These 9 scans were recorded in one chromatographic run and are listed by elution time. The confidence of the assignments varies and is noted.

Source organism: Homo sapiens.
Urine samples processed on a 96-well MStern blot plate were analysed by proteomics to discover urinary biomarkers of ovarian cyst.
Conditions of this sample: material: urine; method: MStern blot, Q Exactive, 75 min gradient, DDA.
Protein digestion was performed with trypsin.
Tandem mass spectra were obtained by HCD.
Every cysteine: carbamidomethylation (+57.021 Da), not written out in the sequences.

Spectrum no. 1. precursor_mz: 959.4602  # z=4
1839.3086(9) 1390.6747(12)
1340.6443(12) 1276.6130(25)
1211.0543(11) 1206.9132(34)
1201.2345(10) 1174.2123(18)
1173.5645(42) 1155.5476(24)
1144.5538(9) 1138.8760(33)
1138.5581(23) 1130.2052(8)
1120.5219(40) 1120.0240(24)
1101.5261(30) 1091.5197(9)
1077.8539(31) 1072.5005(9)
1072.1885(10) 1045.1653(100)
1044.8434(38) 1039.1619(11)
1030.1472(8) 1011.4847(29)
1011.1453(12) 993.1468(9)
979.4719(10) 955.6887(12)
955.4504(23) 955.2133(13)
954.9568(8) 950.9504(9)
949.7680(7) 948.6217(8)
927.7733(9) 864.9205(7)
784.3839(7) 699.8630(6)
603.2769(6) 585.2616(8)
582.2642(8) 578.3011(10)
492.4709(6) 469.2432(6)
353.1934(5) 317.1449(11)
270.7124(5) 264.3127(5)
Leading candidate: SQTSQAVTGGHTQIQAGSHTETVEQDRSQTVSHGGAR selected as M+1
Reliability: fairly confident, 85%
Other contenders: other [doubtful, 15%]
Modified residues: none
Calculated mass: 3832.8073 Da
Share of listed intensity explained: 47%
Cleavages seen: 12 of 36
Neutral mass: 3833.812 Da (M+1 peak)
What each peak is: 317.1449 b3, 578.3011 y11^2, 585.2616 b6-18, 603.2769 b6, 954.9568 parent-17^4, 955.2133 parent-17^4 13C, 979.4719 y18^2, 1011.1453 y29^3, 1011.4847 y29^3 13C, 1044.8434 y30^3, 1077.8539 y31^3, 1091.5197 y20^2, 1101.5261 y32^3, 1120.0240 y21^2, 1120.5219 y21^2 13C, 1138.5581 y11-17, 1155.5476 b12, 1206.9132 y35^3, 1211.0543 y23-17^2, 1390.6747 y26^2

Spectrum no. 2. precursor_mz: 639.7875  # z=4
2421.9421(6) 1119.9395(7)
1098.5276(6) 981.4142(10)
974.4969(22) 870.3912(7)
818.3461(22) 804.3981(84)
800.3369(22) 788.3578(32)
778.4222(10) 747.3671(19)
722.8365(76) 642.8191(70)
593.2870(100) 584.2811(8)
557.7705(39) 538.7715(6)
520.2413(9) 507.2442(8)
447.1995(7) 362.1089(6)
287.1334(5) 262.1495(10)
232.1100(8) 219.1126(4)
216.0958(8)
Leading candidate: AEKSDEGTYMCVATNSAGHRESR
Reliability: fairly confident, 90%
Modified residues: only the fixed ones
Calculated mass: 2555.1129 Da
Error: +3.1 ppm
Share of listed intensity explained: 67%
Cleavages seen: 8 of 22
Neutral mass: 2555.121 Da
What each peak is: 216.0958 internal-TN, 262.1495 y2, 287.1334 internal-ATN, 507.2442 y9^2, 557.7705 y10^2, 584.2811 y11-18^2, 593.2870 y11^2, 642.8191 y12^2, 722.8365 y13^2, 788.3578 y14^2, 800.3369 b8-18, 818.3461 b8, 981.4142 b9

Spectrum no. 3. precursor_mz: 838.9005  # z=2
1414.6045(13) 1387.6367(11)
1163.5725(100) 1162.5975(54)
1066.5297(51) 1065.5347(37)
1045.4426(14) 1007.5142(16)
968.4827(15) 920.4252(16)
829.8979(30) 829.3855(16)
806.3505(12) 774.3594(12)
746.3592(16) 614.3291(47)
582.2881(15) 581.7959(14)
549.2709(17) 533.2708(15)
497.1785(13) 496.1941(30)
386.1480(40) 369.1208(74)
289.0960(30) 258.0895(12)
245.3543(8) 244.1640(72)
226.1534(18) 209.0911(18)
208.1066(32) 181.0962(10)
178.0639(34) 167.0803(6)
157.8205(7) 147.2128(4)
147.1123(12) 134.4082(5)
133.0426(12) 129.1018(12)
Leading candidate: QPCQPPPQEPCIPK selected as M+1
Reliability: fairly confident, 90%
Modified residues: only the fixed ones
Calculated mass: 1674.7858 Da
Share of listed intensity explained: 68%
Cleavages seen: 8 of 13
Neutral mass: 1675.786 Da (M+1 peak)
What each peak is: 129.1018 y1-18, 133.0426 C(cam) immonium, 147.1123 y1, 208.1066 b2-18, 209.0911 b2-17, 226.1534 y2-18, 244.1640 y2, 258.0895 internal-PC, 289.0960 internal-CQ, 369.1208 b3-17, 386.1480 b3, 496.1941 b4-18, 497.1785 b4-17, 533.2708 y9^2, 581.7959 y10^2, 614.3291 y5, 774.3594 y13^2, 829.3855 parent-18^2, 968.4827 y8, 1045.4426 b9-17, 1065.5347 y9, 1066.5297 y9 13C, 1162.5975 y10, 1414.6045 b12-18

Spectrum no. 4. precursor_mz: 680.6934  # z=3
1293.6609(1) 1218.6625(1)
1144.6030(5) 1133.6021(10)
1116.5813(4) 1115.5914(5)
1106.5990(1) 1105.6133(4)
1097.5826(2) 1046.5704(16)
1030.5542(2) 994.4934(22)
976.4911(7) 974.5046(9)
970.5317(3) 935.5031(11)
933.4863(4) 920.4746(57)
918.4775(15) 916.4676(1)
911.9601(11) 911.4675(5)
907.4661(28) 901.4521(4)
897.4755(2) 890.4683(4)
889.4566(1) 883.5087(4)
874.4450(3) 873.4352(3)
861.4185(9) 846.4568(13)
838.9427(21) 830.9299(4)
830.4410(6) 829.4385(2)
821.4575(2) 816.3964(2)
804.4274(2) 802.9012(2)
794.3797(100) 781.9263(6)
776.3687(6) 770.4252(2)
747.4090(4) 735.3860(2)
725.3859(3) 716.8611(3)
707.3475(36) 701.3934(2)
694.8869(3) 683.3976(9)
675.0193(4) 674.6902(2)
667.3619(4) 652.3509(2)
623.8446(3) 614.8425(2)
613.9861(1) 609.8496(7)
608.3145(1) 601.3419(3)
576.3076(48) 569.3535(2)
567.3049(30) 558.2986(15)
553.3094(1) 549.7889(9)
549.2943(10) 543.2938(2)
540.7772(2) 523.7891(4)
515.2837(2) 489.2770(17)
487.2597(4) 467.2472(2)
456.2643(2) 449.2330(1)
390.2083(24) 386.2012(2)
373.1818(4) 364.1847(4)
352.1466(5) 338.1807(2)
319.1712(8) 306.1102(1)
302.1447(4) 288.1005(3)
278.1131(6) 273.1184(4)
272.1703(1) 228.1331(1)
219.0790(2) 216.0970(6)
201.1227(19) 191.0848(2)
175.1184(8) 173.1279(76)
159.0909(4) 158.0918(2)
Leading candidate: SLYNLRGNKSISMSVAGSR
Reliability: confident, 99%
Modified residues: none
Calculated mass: 2039.0582 Da
Error: +0.1 ppm
Share of listed intensity explained: 79%
Cleavages seen: 16 of 18
Neutral mass: 2039.058 Da
What each peak is: 158.0918 y1-17, 173.1279 a2, 175.1184 y1, 191.0848 internal-SM-28, 201.1227 b2, 216.0970 internal-AGS, 219.0790 internal-SM, 228.1331 internal-NL, 278.1131 internal-YN, 288.1005 internal-SMS-18, 302.1447 y3-17, 306.1102 internal-SMS, 319.1712 y3, 364.1847 b3, 373.1818 y4-17, 390.2083 y4, 456.2643 internal-RGNK, 489.2770 y5, 523.7891 b9^2, 558.2986 y6-18, 567.3049 b10^2, 576.3076 y6, 613.9861 y17^3, 614.8425 b11-18^2, 623.8446 b11^2, 667.3619 b12^2, 674.6902 parent-18^3, 675.0193 parent-17^3, 707.3475 y7, 716.8611 y14-17^2, 725.3859 y14^2, 747.4090 b6, 776.3687 y8-18, 781.9263 y15^2, 794.3797 y8, 804.4274 b7, 838.9427 y16^2, 889.4566 y9-18, 901.4521 b8-17, 907.4661 y9, 911.4675 y17-18^2, 911.9601 y17-17^2, 918.4775 b8, 920.4746 y17^2, 976.4911 y10-18, 994.4934 y10, 1046.5704 b9, 1105.6133 a10, 1115.5914 b10-18, 1116.5813 b10-17, 1133.6021 b10, 1293.6609 y13

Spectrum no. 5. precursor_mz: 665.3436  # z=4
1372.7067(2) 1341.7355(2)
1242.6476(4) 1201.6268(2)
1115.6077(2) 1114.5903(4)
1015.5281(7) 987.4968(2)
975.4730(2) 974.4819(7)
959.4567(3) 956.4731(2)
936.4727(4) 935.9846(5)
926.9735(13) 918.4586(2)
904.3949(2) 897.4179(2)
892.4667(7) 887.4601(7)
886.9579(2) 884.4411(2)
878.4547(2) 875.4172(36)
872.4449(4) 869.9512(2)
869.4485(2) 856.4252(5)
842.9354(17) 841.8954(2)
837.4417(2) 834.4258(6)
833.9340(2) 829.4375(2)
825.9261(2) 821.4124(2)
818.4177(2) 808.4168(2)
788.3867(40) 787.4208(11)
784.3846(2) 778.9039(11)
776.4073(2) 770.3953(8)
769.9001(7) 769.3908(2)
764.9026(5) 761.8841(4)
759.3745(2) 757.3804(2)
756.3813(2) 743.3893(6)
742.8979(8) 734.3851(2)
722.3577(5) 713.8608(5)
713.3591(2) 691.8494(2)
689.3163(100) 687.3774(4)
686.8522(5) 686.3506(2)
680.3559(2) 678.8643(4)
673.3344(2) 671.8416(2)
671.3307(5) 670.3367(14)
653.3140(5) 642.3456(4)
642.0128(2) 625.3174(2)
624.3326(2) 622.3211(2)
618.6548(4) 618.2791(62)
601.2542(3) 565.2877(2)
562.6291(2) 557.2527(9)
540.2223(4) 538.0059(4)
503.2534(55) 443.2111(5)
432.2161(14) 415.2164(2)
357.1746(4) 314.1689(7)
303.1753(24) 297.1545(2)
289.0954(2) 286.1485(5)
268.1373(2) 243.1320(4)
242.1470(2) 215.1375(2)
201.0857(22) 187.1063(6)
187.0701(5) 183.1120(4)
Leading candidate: AEIENIKKQCQTLQVSVADAEQR
Reliability: confident, 99%
Modified residues: only the fixed ones
Calculated mass: 2657.3443 Da
Error: +0.4 ppm
Share of listed intensity explained: 74%
Cleavages seen: 16 of 22
Neutral mass: 2657.345 Da
What each peak is: 187.0701 internal-AD, 187.1063 internal-VS, 201.0857 b2, 215.1375 internal-TL, 242.1470 internal-LQ, 243.1320 internal-EI, 286.1485 y2-17, 289.0954 internal-QC, 303.1753 y2, 314.1689 b3, 357.1746 internal-IEN, 415.2164 a4, 432.2161 y3, 443.2111 b4, 503.2534 y4, 540.2223 b5-17, 557.2527 b5, 601.2542 y5-17, 618.2791 y5, 642.3456 a6, 653.3140 b6-17, 670.3367 b6, 671.8416 b11^2, 689.3163 y6, 713.3591 b12-18^2, 722.3577 b12^2, 769.9001 b13-18^2, 770.3953 b13-17^2, 778.9039 b13^2, 788.3867 y7, 833.9340 b14-18^2, 834.4258 b14-17^2, 842.9354 b14^2, 875.4172 y8, 892.4667 b15^2, 926.9735 b16-18^2, 935.9846 b16^2, 956.4731 y9-18, 974.4819 y9

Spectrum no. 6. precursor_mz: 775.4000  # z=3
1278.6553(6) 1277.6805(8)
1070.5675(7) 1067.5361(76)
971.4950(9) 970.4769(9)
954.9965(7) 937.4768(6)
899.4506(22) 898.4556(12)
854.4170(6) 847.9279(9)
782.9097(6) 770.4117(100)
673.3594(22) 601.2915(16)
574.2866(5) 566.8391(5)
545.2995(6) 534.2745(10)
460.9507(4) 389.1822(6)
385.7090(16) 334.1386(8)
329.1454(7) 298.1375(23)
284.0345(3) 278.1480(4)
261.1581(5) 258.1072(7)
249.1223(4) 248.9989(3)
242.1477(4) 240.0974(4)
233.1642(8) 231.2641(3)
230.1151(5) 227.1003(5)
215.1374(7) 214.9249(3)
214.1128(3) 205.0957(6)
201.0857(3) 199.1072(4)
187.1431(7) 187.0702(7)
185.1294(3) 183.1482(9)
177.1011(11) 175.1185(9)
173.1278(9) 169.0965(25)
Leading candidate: GFEATLVQEAPIPAEPGALQER selected as M+1
Reliability: leaning, 65%
Other contenders: GFEATLVQ[+0.9840]EAPIPAEPGALQER [doubtful, 25%]
The 1 Da shift has two readings: isotope or deamidation.
Neutral mass: 2323.178 Da (M+1 peak)
What each peak is for the first candidate: 169.0965 internal-AP, 175.1185 y1, 177.1011 a2, 185.1294 internal-AL, 187.1431 internal-TL-28, 199.1072 internal-EP-28, 201.0857 internal-EA, 205.0957 b2, 215.1374 internal-TL, 227.1003 internal-EP, 240.0974 internal-QE-18, 242.1477 internal-LQ, 258.1072 internal-QE, 298.1375 internal-EAP, 329.1454 internal-QEA, 334.1386 b3, 385.7090 y7^2, 534.2745 y10^2, 545.2995 y4, 601.2915 b6-18, 673.3594 y6, 770.4117 y7, 899.4506 y8, 970.4769 y9, 1067.5361 y10, 1277.6805 y12

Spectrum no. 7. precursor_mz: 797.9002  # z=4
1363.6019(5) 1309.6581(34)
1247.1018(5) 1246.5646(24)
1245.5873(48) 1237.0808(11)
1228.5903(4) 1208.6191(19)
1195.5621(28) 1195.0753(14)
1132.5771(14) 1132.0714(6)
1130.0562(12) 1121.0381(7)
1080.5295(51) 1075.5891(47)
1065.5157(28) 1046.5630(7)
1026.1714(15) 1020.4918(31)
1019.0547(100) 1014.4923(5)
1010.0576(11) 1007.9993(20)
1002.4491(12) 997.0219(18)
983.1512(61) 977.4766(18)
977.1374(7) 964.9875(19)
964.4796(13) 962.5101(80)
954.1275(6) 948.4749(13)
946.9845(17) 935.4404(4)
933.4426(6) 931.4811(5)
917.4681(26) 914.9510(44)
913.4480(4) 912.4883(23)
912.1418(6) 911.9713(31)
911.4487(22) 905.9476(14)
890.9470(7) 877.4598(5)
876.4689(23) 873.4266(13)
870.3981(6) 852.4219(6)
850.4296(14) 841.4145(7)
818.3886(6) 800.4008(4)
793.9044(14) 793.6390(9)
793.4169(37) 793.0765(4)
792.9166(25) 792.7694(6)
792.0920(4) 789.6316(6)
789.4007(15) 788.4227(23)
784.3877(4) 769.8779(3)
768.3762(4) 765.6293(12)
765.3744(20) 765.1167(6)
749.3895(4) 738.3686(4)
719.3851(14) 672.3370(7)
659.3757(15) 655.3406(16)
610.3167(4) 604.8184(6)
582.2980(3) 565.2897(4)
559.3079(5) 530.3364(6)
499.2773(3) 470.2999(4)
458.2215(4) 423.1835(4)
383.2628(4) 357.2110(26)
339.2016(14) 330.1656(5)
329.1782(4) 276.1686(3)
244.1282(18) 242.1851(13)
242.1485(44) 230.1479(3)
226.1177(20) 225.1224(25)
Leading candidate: LQSELKTMQDSVEDFKTKYEEEINKR
Reliability: confident, 99%
Modified residues: none
Calculated mass: 3187.5707 Da
Error: +0.3 ppm
Share of listed intensity explained: 46%
Cleavages seen: 21 of 25
Neutral mass: 3187.572 Da
What each peak is: 225.1224 b2-17, 230.1479 internal-KT, 242.1485 b2, 242.1851 internal-LK, 276.1686 internal-FK, 329.1782 b3, 330.1656 internal-SEL, 458.2215 b4, 530.3364 y4, 604.8184 y9^2, 655.3406 y10^2, 659.3757 y5, 672.3370 y16^3, 719.3851 y11^2, 788.4227 y6, 792.9166 y12^2, 793.4169 y12^2 13C, 793.6390 parent-17^4, 841.4145 y13-18^2, 850.4296 y13^2, 873.4266 y21^3, 905.9476 y14-18^2, 914.9510 y14^2, 917.4681 y7, 931.4811 b8, 954.1275 y23^3, 964.4796 y15^2, 964.9875 y15^2 13C, 983.1512 y24^3, 1007.9993 y16^2, 1065.5157 y17^2, 1080.5295 y8, 1121.0381 y18-17^2, 1195.0753 y19^2, 1208.6191 y9, 1237.0808 y20-17^2, 1245.5873 y20^2, 1309.6581 y10

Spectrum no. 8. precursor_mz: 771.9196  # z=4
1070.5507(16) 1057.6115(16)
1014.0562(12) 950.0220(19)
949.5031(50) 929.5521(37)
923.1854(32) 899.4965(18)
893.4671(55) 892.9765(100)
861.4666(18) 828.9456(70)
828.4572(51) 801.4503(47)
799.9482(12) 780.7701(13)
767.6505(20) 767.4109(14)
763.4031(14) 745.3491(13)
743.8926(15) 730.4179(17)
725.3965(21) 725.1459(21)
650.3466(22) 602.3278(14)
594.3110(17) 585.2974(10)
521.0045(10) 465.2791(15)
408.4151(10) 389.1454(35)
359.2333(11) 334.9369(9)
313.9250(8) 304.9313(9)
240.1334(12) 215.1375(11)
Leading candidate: GEMALKDAKNKLEGLEDALQKAKQDLAR selected as M+1
Reliability: fairly confident, 90%
Modified residues: none
Calculated mass: 3082.6445 Da
Share of listed intensity explained: 59%
Cleavages seen: 14 of 27
Neutral mass: 3083.649 Da (M+1 peak)
What each peak is: 359.2333 y3, 389.1454 b4, 465.2791 y8^2, 585.2974 y5-17, 602.3278 y5, 650.3466 b12^2, 725.1459 y26^4, 725.3965 y26^4 13C, 730.4179 y6, 745.3491 b7, 767.4109 parent-17^4, 799.9482 y14^2, 801.4503 y7, 828.4572 y15^2, 861.4666 y23^3, 892.9765 y16^2, 929.5521 y8, 949.5031 y17^2, 1057.6115 y9

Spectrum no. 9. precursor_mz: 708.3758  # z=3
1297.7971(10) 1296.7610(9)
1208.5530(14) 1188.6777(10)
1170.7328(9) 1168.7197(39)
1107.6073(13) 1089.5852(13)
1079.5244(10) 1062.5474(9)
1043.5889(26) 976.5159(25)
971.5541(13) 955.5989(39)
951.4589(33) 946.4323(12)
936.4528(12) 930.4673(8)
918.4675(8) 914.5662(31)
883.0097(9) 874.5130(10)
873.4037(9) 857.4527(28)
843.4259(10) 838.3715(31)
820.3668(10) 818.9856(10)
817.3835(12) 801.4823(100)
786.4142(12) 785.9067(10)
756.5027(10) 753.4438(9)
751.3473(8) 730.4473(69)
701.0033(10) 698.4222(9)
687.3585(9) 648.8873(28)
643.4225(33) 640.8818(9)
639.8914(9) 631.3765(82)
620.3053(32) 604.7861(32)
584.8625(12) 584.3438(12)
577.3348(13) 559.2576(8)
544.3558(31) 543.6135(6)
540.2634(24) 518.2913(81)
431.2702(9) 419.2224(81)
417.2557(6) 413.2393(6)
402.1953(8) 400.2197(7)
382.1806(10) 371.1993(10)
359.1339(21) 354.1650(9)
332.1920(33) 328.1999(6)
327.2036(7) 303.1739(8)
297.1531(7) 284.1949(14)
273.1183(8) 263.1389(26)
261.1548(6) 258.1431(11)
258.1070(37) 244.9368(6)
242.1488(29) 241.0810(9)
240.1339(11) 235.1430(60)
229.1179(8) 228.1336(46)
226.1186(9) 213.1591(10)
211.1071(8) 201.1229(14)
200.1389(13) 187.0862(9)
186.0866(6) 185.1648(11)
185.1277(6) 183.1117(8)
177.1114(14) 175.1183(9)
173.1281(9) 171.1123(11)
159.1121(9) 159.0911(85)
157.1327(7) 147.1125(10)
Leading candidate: YVNKDMSIQELAVLVSGQK selected as M+1
Reliability: fairly confident, 90%
Modified residues: none
Calculated mass: 2121.1140 Da
Share of listed intensity explained: 53%
Cleavages seen: 14 of 18
Neutral mass: 2122.106 Da (M+1 peak)
What each peak is: 147.1125 y1, 157.1327 internal-LA-28, 171.1123 internal-AV, 173.1281 internal-SI-28, 183.1117 internal-SI-18, 185.1277 internal-LA, 185.1648 internal-VL-28, 186.0866 internal-GQ, 201.1229 internal-SI, 213.1591 internal-VL, 235.1430 a2, 242.1488 internal-IQ, 258.1070 internal-QE, 258.1431 y2-17, 263.1389 b2, 273.1183 internal-SGQ, 284.1949 internal-LAV, 332.1920 y3, 402.1953 y4-17, 413.2393 internal-ELAV, 419.2224 y4, 518.2913 y5, 540.2634 b9^2, 577.3348 y11-18^2, 604.7861 b10^2, 620.3053 b5, 631.3765 y6, 730.4473 y7, 751.3473 b6, 801.4823 y8, 820.3668 b7-18, 838.3715 b7, 914.5662 y9, 951.4589 b8, 1043.5889 y10, 1079.5244 b9, 1208.5530 b10